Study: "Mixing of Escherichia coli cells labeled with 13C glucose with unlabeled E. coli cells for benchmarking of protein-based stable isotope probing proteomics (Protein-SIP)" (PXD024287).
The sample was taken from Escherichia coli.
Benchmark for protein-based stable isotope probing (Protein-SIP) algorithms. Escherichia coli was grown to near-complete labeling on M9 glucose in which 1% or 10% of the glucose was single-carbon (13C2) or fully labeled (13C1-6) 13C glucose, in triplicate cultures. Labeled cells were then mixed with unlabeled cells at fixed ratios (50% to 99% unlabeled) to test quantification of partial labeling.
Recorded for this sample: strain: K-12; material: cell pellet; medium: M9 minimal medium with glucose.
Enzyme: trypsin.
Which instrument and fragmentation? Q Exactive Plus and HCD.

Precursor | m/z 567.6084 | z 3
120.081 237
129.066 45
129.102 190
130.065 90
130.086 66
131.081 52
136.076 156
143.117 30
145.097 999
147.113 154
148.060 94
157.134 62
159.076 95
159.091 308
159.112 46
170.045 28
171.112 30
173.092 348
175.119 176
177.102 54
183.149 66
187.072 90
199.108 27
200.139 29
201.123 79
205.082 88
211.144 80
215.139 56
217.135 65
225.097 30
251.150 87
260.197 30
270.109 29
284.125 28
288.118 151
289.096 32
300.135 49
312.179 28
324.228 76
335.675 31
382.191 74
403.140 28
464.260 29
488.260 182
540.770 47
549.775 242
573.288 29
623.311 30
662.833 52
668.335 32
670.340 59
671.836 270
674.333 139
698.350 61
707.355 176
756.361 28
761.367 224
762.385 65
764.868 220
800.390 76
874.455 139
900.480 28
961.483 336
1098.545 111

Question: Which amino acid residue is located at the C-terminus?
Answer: R, that is, arginine.

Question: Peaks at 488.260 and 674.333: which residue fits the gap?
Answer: The two peaks differ by 186.073; this matches tryptophan (W), residue mass 186.079.

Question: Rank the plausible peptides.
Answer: TADAPFHSLSWGQQR - confident, 99%

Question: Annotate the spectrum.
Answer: y1 +R at 175.119 | y4 +GQQ at 488.260 | y5 +W at 674.333 | y6 +S at 761.367 | y7 +L at 874.455 | y8 +S at 961.483 | y9 +H at 1098.545 | y9^2+ at 549.775 | y10^2+ +F at 623.311 | y11^2+ +P at 671.836 | y12^2+ +A at 707.355 | y13^2+ +D at 764.868 | y14^2+ +A at 800.390 | b2 +TA at 173.092 | b3 +D at 288.118 | y9-H2O^2+ at 540.770 | y11-H2O^2+ at 662.833 | y12-H2O^2+ at 698.350 | y13-NH3^2+ at 756.361 | b3-H2O at 270.109 | a2 at 145.097 | internal AD-CO at 159.076 | internal AD at 187.072 | internal SL at 201.123 | internal HS at 225.097 | internal DAP at 284.125 | F immonium at 120.081 | W immonium at 159.091

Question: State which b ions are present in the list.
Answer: b2 and b3.

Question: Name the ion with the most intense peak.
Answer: The ion at m/z 145.097 is a2, corresponding to the first 2 residues (TA), charge 1+, minus CO.

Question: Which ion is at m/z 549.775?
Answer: The peak at m/z 549.775 belongs to y9^2+, i.e. the last 9 residues (HSLSWGQQR), charge 2+.